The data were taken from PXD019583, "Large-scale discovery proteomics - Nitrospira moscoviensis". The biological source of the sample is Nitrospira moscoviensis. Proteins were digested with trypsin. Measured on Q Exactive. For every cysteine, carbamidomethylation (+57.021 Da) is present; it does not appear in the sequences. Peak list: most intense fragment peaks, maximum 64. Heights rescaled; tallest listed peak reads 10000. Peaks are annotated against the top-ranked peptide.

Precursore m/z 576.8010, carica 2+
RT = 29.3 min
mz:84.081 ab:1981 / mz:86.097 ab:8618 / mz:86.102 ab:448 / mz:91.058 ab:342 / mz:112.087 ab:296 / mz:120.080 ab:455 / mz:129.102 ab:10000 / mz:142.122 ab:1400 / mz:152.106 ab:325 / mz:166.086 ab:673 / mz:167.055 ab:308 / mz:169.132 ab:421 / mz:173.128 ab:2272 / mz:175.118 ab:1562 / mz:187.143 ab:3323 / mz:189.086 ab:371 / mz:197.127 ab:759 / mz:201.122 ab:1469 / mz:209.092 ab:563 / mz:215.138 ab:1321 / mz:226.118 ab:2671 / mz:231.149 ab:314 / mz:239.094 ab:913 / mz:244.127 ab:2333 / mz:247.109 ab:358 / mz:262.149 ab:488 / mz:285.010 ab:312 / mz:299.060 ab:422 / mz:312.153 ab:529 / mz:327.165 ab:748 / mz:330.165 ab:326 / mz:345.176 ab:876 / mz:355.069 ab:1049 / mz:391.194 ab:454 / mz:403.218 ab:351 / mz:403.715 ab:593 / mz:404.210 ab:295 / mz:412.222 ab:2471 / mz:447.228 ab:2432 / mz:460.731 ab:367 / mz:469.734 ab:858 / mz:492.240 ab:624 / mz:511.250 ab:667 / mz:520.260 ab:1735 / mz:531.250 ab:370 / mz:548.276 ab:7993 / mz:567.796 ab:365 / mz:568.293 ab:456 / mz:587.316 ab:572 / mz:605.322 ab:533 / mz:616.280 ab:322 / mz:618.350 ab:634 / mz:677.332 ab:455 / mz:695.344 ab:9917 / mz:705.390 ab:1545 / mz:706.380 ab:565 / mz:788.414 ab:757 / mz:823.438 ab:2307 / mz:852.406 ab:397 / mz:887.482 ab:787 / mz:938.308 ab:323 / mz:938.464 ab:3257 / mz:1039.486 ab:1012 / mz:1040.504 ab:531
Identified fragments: 84.081 immonium K-NH3; 86.097 immonium L/I; 112.087 immonium R-NH3; 120.080 immonium F; 175.118 y1; 187.143 a2; 197.127 b2-H2O; 215.138 b2; 244.127 int DK; 262.149 y2; 312.153 b3-H2O; 330.165 b3; 345.176 b6-NH3^2+; 391.194 int DKF; 403.218 y7-H2O^2+; 412.222 y7^2+; 447.228 y4; 460.731 y8-H2O^2+; 469.734 y8^2+; 492.240 int TDKF; 511.250 y9-H2O^2+; 520.260 y9^2+; 531.250 y5-NH3; 548.276 y5; 567.796 prec-H2O^2+; 568.293 prec-NH3^2+; 587.316 b5-H2O; 605.322 b5; 677.332 y6-H2O; 695.344 y6; 706.380 b6; 823.438 y7; 938.464 y8
Top candidate: ITDKFTGQSR
Est. probability: 99%
Other candidates: none
Modified residues: none
Chemical formula: C49H81N15O17
Theoretical neutral mass: 1151.5935 Da
Precursor mass error: -5.2 ppm
Intensity explained: 65%
Backbone bonds with an ion: 8 of 9
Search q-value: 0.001
Order taken from the database: G7-Q8